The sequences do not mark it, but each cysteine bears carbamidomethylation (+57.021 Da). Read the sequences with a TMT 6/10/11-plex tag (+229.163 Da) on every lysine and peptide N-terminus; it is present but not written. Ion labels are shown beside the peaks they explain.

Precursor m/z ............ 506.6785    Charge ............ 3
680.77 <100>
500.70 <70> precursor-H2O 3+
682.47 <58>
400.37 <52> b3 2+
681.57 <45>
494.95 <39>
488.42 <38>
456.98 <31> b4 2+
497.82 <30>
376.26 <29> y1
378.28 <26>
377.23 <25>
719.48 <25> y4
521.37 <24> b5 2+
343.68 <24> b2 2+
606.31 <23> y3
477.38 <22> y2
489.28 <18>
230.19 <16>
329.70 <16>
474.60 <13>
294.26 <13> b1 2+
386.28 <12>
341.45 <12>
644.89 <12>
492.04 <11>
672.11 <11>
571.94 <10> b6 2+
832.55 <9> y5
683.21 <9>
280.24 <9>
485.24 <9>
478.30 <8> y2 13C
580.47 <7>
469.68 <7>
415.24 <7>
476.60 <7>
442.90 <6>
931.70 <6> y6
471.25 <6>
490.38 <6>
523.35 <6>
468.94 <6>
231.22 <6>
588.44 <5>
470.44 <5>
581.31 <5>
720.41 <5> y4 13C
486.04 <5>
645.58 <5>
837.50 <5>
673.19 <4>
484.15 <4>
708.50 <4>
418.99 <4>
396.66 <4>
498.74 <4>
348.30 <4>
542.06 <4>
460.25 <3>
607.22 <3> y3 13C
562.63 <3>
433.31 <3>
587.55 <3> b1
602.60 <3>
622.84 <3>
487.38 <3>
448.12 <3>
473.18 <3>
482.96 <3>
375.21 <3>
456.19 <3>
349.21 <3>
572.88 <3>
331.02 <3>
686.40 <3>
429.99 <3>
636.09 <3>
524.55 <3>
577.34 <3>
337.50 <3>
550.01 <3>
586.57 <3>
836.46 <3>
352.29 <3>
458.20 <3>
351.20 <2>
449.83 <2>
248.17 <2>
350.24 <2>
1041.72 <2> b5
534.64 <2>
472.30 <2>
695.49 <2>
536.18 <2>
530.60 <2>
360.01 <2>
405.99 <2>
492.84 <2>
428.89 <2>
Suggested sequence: KVLLETK
Assignment confidence: 99%
Formula: C62[13C]12H131N12[15N]3O17; Precursor error: -1.6 ppm; Matched intensity: 33%; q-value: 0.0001; Taxon: Homo sapiens

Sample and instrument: Source organism: Homo sapiens. Experimental condition: fraction: 5. The proteins had been digested by trypsin. Instrument = Orbitrap Fusion Lumos; fragmentation = CID. The fragment scans are low resolution (about ±0.5 m/z).